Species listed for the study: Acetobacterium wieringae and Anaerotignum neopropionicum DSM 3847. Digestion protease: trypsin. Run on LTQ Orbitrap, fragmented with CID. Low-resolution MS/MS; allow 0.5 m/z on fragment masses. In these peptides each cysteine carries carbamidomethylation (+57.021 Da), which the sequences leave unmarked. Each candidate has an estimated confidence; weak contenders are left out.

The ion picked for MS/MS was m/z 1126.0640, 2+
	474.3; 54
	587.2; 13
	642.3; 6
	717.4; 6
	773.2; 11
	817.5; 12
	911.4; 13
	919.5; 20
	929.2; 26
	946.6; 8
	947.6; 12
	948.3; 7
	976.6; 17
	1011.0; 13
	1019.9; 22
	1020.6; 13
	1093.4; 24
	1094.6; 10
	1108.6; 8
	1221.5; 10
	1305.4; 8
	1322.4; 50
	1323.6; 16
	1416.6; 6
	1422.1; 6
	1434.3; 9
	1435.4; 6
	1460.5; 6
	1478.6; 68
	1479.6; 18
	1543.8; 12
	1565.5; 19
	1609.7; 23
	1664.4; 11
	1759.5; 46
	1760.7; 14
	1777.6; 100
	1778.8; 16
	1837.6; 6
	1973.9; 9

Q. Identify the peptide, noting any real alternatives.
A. VISGGPMMGVTQFETEIPVMK - almost certain

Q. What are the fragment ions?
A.
474.3 → y4
587.2 → y5
642.3 → b7
773.2 → b8
817.5 → y7
911.4 → b10-H2O
919.5 → y16++
929.2 → b10
946.6 → y8
947.6 → y17++
976.6 → y18++
1011.0 → y19-H2O++
1019.9 → y19++
1093.4 → y9
1221.5 → y10
1322.4 → y11
1323.6 → y11 isotope
1416.6 → b14-H2O
1434.3 → b14
1435.4 → b14 isotope
1460.5 → y13-H2O
1478.6 → y13
1479.6 → y13 isotope
1609.7 → y14
1664.4 → b16
1777.6 → b17
1837.6 → y16
1973.9 → b19

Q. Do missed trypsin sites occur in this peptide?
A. None present.

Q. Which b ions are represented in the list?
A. b7, b8, b10, b14, b16, b17 and b19.

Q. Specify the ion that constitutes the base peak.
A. The m/z 1777.6 peak is b17, meaning the first 17 residues (VISGGPMMGVTQFETEI), charge 1+.